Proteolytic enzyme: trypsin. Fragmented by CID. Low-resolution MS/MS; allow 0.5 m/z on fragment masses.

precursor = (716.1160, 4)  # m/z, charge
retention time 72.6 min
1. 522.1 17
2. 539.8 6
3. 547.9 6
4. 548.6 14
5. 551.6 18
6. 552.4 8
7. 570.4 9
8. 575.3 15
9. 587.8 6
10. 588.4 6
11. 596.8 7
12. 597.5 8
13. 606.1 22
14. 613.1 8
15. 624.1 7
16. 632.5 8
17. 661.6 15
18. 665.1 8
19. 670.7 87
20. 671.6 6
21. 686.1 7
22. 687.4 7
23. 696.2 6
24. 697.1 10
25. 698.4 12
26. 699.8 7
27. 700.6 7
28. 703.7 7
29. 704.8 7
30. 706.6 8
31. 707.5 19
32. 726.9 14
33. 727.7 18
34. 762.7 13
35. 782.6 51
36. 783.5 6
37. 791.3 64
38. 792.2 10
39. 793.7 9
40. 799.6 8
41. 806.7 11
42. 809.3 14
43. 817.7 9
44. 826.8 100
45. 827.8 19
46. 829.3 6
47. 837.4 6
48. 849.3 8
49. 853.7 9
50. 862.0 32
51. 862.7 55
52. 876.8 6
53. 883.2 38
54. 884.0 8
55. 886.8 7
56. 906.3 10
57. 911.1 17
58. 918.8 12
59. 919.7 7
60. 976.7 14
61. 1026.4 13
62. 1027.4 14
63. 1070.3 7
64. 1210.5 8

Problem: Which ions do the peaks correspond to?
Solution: y10++ = 548.6, y15+++ = 551.6, b10++ = 570.4, b11++ or y11++ = 606.1, y12++ = 670.7, y13++ = 726.9, y14++ = 791.3, y15++ or b15++ = 826.8, y16++ = 862.0, y17++ = 918.8, b9 = 1026.4, y20++ = 1070.3, b11 or y11 = 1210.5

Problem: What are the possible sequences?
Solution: SKYSQESTDLAAQLEDAEHRIGALTK - 99%

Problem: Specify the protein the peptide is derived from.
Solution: Paramyosin (CGI_10025110, K1R1B3), residues 295 to 320.

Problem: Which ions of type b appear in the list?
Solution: b9 and b10.

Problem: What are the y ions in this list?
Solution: y10, y12, y13, y14, y15, y16, y17 and y20.

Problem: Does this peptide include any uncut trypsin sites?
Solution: No cut occurred after K2 and R20, so the count is 2.